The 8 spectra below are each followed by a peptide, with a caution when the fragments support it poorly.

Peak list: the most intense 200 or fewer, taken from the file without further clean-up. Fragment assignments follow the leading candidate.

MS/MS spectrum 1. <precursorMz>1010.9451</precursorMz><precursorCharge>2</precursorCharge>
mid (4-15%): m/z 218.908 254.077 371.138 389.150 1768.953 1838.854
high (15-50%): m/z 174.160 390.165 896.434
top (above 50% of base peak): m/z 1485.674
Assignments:
896.434 → y8
1485.674 → y13
389.150 → b3
371.138 → b3-H2O
390.165 → int. PYE
Candidates, best first: {"DWSFPYEAEFGFQGGQR": 0.60, "anything else": 0.40}
Precursor neutral mass: 2019.876 Da

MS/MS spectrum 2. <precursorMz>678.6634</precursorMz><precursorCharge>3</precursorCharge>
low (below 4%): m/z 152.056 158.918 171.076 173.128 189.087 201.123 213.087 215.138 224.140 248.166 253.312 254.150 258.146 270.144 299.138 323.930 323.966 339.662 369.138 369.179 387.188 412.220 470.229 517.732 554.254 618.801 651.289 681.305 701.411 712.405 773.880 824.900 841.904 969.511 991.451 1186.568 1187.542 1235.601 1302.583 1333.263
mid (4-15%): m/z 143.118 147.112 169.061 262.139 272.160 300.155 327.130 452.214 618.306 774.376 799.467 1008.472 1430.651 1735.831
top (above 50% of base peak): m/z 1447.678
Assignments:
147.112 → y1
262.139 → y2
1008.472 → y8
1235.601 → y10
618.306 → y10²⁺
1447.678 → y12
773.880 → y13²⁺
300.155 → b3
387.188 → b4
991.451 → y8-NH3
1430.651 → y12-NH3
169.061 → b2-H2O
369.179 → b4-H2O
470.229 → b5-H2O
272.160 → a3
171.076 → int. ST-H2O
173.128 → int. LS-CO
189.087 → int. ST
201.123 → int. LS
213.087 → int. PD
258.146 → int. GLS
327.130 → int. PDN
554.254 → int. PDNIN
774.376 → y13²⁺ M+1
Candidates, best first: {"[Acetyl]-SGLSTVPDNINFAREEDK": 0.90}
Chemical formula: C86H136N24O33; Mass error: -0.9 ppm; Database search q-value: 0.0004; From protein: Isoleucine--tRNA ligase, cytoplasmic (iars-1, Q21926); Precursor neutral mass: 2032.968 Da

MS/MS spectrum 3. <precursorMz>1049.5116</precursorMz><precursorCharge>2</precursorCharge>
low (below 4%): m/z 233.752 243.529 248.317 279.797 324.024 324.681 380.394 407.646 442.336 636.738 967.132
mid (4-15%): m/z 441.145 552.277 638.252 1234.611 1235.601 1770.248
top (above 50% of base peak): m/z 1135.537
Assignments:
552.277 → y4
1135.537 → y10
1234.611 → y11
Candidates, best first: {"IDIMDYIVPGNVTDTEFR": 0.60, "anything else": 0.40}
Precursor neutral mass: 2097.009 Da

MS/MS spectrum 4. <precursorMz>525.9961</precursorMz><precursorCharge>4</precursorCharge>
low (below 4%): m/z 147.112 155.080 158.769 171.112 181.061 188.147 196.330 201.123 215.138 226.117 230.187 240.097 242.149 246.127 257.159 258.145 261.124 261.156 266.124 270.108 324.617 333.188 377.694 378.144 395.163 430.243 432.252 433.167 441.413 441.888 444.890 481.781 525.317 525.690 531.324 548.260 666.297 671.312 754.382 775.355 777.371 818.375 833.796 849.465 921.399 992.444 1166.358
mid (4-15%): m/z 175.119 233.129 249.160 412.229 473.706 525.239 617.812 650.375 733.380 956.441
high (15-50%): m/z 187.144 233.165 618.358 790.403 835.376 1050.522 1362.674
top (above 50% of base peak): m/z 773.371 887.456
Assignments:
147.112 → y1
412.229 → y3
754.382 → y6
377.694 → y6²⁺
956.441 → y8
261.156 → b2
818.375 → b6
257.159 → y2-H2O
258.145 → y2-NH3
233.165 → a2
Candidates, best first: {"FLQEHYPTESDNDIHQK": 0.90}
Chemical formula: C92H133N25O32; Mass error: +0.2 ppm; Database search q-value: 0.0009; From protein: PUM-HD domain-containing protein (puf-11, Q8IU00); Precursor neutral mass: 2099.955 Da

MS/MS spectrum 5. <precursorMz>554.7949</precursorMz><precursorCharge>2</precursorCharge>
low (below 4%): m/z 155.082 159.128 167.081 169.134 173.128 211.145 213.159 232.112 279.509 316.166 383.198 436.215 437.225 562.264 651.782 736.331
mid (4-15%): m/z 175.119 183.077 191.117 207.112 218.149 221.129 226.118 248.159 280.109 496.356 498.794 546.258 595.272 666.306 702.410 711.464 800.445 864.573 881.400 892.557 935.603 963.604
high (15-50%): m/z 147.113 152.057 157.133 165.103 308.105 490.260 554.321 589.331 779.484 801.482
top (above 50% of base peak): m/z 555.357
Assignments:
147.113 → y1
218.149 → y2
490.260 → y5
589.331 → y6
702.410 → y7
801.482 → y8
308.105 → b2
280.109 → a2
Candidates, best first: {"FC[Carbamidomethyl]VLVGNTAK": 0.99}
Chemical formula: C49H81N13O14S; Mass error: +0.5 ppm; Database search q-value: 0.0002; From protein: Eukaryotic translation initiation factor 3 subunit B (eif-3.B, Q9XWI6); Precursor neutral mass: 1107.575 Da

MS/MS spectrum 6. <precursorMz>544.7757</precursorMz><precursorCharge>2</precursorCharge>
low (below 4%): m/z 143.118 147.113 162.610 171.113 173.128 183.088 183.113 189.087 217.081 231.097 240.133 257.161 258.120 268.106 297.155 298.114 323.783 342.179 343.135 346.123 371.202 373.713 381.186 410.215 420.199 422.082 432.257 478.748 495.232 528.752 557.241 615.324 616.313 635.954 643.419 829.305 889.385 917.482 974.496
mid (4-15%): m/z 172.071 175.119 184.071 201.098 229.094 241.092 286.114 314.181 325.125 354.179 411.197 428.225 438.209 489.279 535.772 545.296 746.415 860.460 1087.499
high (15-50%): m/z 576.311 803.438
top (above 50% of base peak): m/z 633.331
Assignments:
147.113 → y1
860.460 → y7
917.482 → y8
974.496 → y9
172.071 → b2
229.094 → b3
314.181 → y5-H2O²⁺
478.748 → y9-H2O²⁺
201.098 → a3
535.772 → parent-H2O²⁺
Candidates, best first: {"NGGQSVENRK": 0.50, "NGGQVSENRK": 0.35}
Two adjacent residues could be the other way round.
Precursor neutral mass: 1087.537 Da

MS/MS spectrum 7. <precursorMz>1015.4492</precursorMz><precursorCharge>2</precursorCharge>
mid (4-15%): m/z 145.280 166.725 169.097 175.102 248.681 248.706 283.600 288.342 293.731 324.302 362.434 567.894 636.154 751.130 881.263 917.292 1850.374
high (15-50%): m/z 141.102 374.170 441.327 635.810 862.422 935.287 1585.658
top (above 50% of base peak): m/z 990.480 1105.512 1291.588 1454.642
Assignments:
862.422 → y6
990.480 → y8
1105.512 → y9
1291.588 → y10
1454.642 → y11
1585.658 → y12
169.097 → b2
141.102 → a2
374.170 → int. PFE
Candidates, best first: {"APFEMYWDGAPEFQWR": 0.90}
Chemical formula: C97H124N22O25S; Mass error: +0.5 ppm; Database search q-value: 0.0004; From protein: RRM domain-containing protein (hrpu-2, G4SPY0); Precursor neutral mass: 2028.884 Da

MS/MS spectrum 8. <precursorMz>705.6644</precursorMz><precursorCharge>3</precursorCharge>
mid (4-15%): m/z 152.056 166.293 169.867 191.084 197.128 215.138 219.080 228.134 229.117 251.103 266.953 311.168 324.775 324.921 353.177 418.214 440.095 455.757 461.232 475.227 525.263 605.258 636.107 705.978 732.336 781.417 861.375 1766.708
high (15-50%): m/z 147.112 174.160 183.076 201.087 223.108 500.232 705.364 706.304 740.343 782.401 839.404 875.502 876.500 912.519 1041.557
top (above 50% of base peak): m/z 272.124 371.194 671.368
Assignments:
147.112 → y1
732.336 → y5
861.375 → y6
219.080 → b2
740.343 → b7
839.404 → b8
191.084 → a2
Candidates, best first: {"SMVHDVAVLSNTEMWMHK": 0.90}
Chemical formula: C91H143N25O27S3; Mass error: -1.6 ppm; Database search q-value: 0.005; From protein: HotDog ACOT-type domain-containing protein (CELE_T07D3.9, O16725); Precursor neutral mass: 2113.971 Da

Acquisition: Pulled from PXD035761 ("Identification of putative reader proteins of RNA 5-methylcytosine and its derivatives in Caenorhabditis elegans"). The sample was obtained from Caenorhabditis elegans. RNA pulldown study to find proteins that read 5-methylcytosine (m5C) and its oxidised derivatives (hm5C, hm5Cm, f5C) in C. elegans. Biotinylated RNA baits carrying modified cytosines in single-strand, double-strand and loop contexts were incubated with whole-worm lysates from gravid adults, with beads-only and unmodified-C baits as controls, in biological triplicate. Digestion enzyme: trypsin. Instrument of acquisition: Q Exactive. Fragment m/z values are singly charged equivalents where a charge could be assigned, and as recorded otherwise.